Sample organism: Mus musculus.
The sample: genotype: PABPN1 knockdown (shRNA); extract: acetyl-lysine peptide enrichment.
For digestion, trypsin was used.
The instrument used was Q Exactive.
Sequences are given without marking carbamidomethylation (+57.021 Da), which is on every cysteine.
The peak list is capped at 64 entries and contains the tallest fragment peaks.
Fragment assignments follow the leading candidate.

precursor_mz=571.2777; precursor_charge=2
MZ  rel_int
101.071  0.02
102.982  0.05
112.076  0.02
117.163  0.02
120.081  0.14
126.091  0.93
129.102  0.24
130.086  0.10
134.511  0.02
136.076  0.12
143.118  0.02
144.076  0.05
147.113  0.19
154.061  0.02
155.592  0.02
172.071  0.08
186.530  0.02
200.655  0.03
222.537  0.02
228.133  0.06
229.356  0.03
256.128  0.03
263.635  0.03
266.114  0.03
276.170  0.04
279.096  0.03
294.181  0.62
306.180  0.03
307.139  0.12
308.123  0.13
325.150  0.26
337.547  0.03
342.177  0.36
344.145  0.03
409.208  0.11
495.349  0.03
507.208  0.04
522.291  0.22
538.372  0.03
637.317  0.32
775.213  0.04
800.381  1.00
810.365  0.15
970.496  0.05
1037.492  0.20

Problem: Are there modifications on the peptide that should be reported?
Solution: Yes, modified as follows: acetylation on K3.

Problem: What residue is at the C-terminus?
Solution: The residue is lysine (K).

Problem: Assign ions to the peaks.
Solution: 147.11: y1, 294.18: y2, 409.21: y3, 522.29: y4, 637.32: y5, 800.38: y6, 172.07: b2, 342.18: b3, 129.10: y1-H2O, 130.09: y1-NH3, 276.17: y2-H2O, 154.06: b2-H2O, 325.15: b3-NH3, 144.08: a2, 228.13: GK[Acetyl] internal, 279.10: YD internal, 344.15: DLD internal, 507.21: YDLD internal, 120.08: immonium F, 126.09: immonium K(ac)-NH3, 136.08: immonium Y, 143.12: immonium K(ac)

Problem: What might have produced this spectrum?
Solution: NGK[Acetyl]YDLDFK
Est. probability: 99%
Alternative assignments: n/a

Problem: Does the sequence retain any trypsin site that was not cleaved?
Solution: The peptide contains none.

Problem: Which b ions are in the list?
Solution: b2 and b3.

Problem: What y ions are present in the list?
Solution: y1, y2, y3, y4, y5 and y6.